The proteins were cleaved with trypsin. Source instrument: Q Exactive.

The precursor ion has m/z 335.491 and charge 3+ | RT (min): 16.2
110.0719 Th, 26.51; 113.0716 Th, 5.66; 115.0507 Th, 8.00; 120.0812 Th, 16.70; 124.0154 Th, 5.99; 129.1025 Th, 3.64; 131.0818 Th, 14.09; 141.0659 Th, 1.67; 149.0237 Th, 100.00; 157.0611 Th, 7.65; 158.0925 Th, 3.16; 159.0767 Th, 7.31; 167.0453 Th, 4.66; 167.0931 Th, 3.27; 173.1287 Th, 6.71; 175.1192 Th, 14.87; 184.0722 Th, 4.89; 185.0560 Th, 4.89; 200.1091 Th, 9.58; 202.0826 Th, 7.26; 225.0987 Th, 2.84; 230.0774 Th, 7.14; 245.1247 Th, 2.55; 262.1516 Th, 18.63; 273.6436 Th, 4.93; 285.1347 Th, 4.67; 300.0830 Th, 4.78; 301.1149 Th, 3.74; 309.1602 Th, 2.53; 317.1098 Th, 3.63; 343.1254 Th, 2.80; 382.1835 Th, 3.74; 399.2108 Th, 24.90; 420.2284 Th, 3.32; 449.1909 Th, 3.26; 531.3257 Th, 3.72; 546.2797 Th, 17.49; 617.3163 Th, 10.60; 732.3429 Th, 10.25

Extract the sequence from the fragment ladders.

The precursor m/z of 335.491 at charge 3+ translates to a neutral mass of 1003.451 Da.

y ladder from the C-terminus, baseline water + proton = 19.018:
y1 175.1192: +156.1014 = R
y2 262.1516: +87.0324 = S
y3 399.2108: +137.0592 = H
y4 546.2797: +147.0689 = F
y5 617.3163: +71.0366 = A
y6 732.3429: +115.0266 = D
Remaining mass between the last y ion and MH+: 272.12 = an unassigned stretch

Partial sequence: <272.12>DAFHSR.

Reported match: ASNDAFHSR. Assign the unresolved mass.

272.12 = ASN (calculated 272.112)
The peptide's calculated mass is 1003.447 Da.

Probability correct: 99%
Assigned peaks: 110.0719 = immonium H, 120.0812 = immonium F, 131.0818 = a2, 141.0659 = b2-H2O, 158.0925 = y1-NH3, 159.0767 = b2, 175.1192 = y1, 184.0722 = SN-H2O internal, 200.1091 = y3 2+, 202.0826 = SN internal, 225.0987 = HS internal, 230.0774 = ND internal, 245.1247 = a3, 262.1516 = y2, 273.6436 = y4 2+, 285.1347 = FH internal, 301.1149 = NDA internal, 309.1602 = y5 2+, 317.1098 = SND internal, 382.1835 = y3-NH3, 399.2108 = y3, 546.2797 = y4, 617.3163 = y5, 732.3429 = y6